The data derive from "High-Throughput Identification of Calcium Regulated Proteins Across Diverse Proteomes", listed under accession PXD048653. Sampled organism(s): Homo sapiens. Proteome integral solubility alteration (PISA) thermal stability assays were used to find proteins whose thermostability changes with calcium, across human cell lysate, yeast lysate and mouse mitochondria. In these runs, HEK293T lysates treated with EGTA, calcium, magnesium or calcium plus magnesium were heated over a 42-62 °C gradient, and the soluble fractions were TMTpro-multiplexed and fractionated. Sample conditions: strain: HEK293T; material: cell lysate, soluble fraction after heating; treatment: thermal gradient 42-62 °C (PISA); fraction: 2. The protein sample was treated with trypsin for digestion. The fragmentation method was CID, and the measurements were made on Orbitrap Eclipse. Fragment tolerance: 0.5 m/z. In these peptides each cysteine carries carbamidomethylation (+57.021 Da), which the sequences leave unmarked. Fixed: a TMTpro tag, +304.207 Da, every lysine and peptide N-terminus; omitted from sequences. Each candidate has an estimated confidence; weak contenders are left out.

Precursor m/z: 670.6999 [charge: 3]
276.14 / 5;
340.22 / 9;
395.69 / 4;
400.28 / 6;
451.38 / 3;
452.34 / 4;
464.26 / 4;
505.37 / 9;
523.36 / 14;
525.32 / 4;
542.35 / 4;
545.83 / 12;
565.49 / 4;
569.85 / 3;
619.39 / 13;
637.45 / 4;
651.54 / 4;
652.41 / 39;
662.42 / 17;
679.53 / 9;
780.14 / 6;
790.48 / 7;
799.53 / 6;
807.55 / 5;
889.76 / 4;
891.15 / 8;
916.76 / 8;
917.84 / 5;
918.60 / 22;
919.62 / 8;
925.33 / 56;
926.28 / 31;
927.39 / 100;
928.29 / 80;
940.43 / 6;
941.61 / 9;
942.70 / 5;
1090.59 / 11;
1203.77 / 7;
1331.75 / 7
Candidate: FAEFQYLQPGPPRR
Certainty: 99%
Formula: C88[13C]7H141N23[15N]2O23; Protein: Cell cycle and apoptosis regulator protein 2 (CCAR2, Q8N163); Protein positions: 405-418; Species: Homo sapiens
Annotation: 525.32 y4; 679.53 y6; 340.22 y6++; 807.55 y7; 542.35 y9++; 780.14 y13++; 452.34 b1; 523.36 b2; 652.41 b3; 799.53 b4; 400.28 b4++; 927.39 b5; 464.26 b5++; 1090.59 b6; 545.83 b6++; 1203.77 b7; 1331.75 b8; 918.60 b13++; 662.42 y6-NH3; 790.48 y7-NH3; 505.37 b2-H2O